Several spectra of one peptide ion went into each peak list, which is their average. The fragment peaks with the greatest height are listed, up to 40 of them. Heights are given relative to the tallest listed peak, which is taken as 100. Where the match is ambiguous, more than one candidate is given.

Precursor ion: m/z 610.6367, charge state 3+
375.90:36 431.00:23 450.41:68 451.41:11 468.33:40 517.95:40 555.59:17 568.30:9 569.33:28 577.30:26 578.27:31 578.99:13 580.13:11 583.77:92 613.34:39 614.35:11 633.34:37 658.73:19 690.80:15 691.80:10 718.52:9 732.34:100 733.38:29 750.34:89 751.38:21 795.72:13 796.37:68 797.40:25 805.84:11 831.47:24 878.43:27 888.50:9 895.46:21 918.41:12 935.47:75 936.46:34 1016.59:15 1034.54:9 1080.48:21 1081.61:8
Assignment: [+229.1629]-AM[+15.9949]AGGYVGQHYFQR
ID confidence: 99%
PTMs: a TMT 6/10/11-plex tag on the N-terminus and oxidation on M2
Formula: C79[13C]4H121N22[15N]O22S
Calculated mass: 1828.8882 Da
Bonds covered: 7 of 13
Stretches of unproven order: A1-G5, F12-R14
Annotation:
450.41 y3 +FQR
613.34 y4 +Y
750.34 y5 +H
375.90 y5++
878.43 y6 +Q
935.47 y7 +G
468.33 y7++
1034.54 y8 +V
517.95 y8++
633.34 b5
796.37 b6 +Y
895.46 b7 +V
1080.48 b9 +GQ
690.80 b11++ +HY
732.34 y5-H2O
918.41 y7-NH3
451.41 y3 iso1
614.35 y4 iso1
751.38 y5 iso1
797.40 b6 iso1
936.46 y7 iso1
1081.61 b9 iso1

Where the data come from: Species: Zea mays. Frag. method: CID. The fragment scans are low resolution (about ±0.5 m/z).